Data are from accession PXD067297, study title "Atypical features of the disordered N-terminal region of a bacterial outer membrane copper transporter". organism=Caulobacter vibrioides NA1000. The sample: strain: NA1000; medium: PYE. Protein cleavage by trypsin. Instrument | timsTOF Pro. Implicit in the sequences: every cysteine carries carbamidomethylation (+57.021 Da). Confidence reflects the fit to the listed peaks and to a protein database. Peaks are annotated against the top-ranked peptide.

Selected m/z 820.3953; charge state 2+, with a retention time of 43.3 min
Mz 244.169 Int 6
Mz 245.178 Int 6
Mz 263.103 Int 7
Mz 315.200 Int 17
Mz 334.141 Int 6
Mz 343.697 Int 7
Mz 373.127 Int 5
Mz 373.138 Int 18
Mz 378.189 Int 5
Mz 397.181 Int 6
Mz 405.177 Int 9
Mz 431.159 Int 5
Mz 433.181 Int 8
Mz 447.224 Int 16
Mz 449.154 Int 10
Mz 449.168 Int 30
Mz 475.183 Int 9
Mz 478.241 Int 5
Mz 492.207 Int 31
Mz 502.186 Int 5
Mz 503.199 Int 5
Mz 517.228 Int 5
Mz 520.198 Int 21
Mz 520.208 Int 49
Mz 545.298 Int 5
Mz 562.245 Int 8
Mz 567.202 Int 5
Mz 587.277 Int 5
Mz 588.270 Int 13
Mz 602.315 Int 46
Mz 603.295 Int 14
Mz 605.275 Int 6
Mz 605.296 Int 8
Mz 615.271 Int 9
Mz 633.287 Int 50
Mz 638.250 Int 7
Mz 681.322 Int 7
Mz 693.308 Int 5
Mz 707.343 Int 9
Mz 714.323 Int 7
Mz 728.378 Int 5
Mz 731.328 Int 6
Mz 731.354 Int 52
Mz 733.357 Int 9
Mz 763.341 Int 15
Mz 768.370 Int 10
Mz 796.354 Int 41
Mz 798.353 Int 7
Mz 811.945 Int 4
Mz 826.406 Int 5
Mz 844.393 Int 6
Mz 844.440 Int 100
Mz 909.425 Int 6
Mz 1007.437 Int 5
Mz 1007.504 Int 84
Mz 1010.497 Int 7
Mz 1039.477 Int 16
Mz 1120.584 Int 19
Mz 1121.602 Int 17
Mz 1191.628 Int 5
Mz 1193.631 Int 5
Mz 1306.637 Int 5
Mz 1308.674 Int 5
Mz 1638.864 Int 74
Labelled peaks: 244.169: y2 +PK | 315.200: y3 +A | 545.298: y5 +ET | 602.315: y6 +G | 731.354: y7 +E | 844.440: y8 +L | 1007.504: y9 +Y | 1120.584: y10 +L | 1191.628: y11 +A | 1306.637: y12 +D | 334.141: b3 +DAF | 449.168: b4 +D | 520.208: b5 +A | 633.287: b6 +L | 796.354: b7 +Y | 909.425: b8 +L | 714.323: y7-17 | 431.159: b4-18 | 502.186: b5-18 | 615.271: b6-18 | 492.207: a5 | 605.296: a6 | 263.103: internal FD | 405.177: internal AFDA | 447.224: internal FDAL
Candidate: DAFDALYLEGETAPK
Probability: 0.99
Chemical formula: C74H110N16O26
Share of listed intensity explained: 61%
Protein: Chitooligosaccharide deacetylase (CCNA_02688, A0A0H3CB99)
Position in protein: 234-248
Protein's organism: Caulobacter vibrioides
Neutral mass: 1638.776 Da
Order not shown by the fragments: D1-F3, E11-T12, P14-K15